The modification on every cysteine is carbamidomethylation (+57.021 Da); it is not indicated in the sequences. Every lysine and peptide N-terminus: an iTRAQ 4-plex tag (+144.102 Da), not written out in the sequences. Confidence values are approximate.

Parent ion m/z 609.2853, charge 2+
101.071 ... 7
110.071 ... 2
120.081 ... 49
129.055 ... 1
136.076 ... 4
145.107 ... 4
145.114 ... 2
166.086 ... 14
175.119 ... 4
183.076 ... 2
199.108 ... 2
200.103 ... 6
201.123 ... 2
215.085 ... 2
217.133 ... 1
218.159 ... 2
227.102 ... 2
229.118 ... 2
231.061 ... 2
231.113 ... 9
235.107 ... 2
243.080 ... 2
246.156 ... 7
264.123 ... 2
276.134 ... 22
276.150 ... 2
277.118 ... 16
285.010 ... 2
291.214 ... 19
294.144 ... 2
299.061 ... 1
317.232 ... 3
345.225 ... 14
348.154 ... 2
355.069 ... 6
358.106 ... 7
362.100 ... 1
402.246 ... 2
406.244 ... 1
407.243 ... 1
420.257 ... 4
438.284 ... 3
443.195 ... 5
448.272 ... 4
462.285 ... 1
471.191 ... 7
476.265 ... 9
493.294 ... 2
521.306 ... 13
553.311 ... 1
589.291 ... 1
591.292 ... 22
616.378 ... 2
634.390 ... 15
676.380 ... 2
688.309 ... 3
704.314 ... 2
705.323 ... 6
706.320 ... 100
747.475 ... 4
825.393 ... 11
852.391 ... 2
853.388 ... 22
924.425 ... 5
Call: TVMDDFAQF (99%)
Modifications: only the fixed ones | Molecular formula: C52[13C]3H80N11[15N]O17S | Monoisotopic mass: 1216.5556 Da | Bonds covered: 8 of 8 | Species: Mus musculus
Ions assigned: [(101.071, "immonium Q"), (120.081, "immonium F"), (166.086, "y1"), (200.103, "internal AQ"), (218.159, "a1"), (231.061, "internal DD"), (246.156, "b1"), (276.134, "y2-18"), (277.118, "y2-17"), (294.144, "y2"), (317.232, "a2"), (345.225, "b2"), (348.154, "y3-17"), (362.100, "internal MDD"), (448.272, "a3"), (476.265, "b3"), (591.292, "b4"), (688.309, "b5-18"), (706.320, "b5"), (825.393, "a6"), (853.388, "b6"), (924.425, "b7")]

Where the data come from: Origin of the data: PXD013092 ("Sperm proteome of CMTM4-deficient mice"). Origin (species): Mus musculus. The sample: material: sperm; itraq mix: Cmtm4 knockout and wild type. The proteins underwent trypsin digestion. Which instrument? Q Exactive.